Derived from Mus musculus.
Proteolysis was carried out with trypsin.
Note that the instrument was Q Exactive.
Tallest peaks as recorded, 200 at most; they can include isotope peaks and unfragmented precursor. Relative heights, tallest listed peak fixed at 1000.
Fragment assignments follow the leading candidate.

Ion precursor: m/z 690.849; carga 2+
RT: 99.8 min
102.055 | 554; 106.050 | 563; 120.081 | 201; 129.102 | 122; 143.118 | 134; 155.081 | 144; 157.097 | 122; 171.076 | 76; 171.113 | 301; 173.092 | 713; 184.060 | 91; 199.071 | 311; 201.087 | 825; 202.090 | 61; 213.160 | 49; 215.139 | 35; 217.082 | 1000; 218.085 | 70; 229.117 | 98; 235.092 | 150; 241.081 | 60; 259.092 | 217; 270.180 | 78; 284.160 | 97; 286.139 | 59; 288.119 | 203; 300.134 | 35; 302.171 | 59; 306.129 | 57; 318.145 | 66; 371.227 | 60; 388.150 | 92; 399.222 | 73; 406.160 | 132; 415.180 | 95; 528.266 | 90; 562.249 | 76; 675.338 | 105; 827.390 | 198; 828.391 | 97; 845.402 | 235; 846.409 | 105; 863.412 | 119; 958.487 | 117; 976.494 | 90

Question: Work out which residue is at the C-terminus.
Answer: Serine (S)

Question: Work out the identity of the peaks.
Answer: 102.055 is immonium E | 106.050 is y1 | 120.081 is immonium F | 129.102 is int. GV-CO | 143.118 is a2 | 157.097 is int. GV | 171.113 is b2 | 173.092 is int. AE-CO | 201.087 is int. AE | 202.090 is int. AE isotope | 213.160 is int. LV | 215.139 is int. TL | 217.082 is y2-H2O | 218.085 is y2-H2O isotope | 229.117 is int. VE | 235.092 is y2 | 241.081 is int. EE-H2O | 259.092 is int. EE | 270.180 is b3 | 284.160 is int. STL-H2O | 286.139 is int. GVE | 288.119 is y3-H2O | 302.171 is int. STL | 306.129 is y3 | 371.227 is a4 | 388.150 is int. EEF-H2O | 399.222 is b4 | 406.160 is int. EEF | 415.180 is int. GVEE | 528.266 is b5 | 675.338 is b6 | 845.402 is b8-H2O | 846.409 is b8-H2O isotope | 863.412 is b8 | 958.487 is b9-H2O | 976.494 is b9

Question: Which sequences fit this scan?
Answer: {"IGVEEFSTLVAES": "99%"}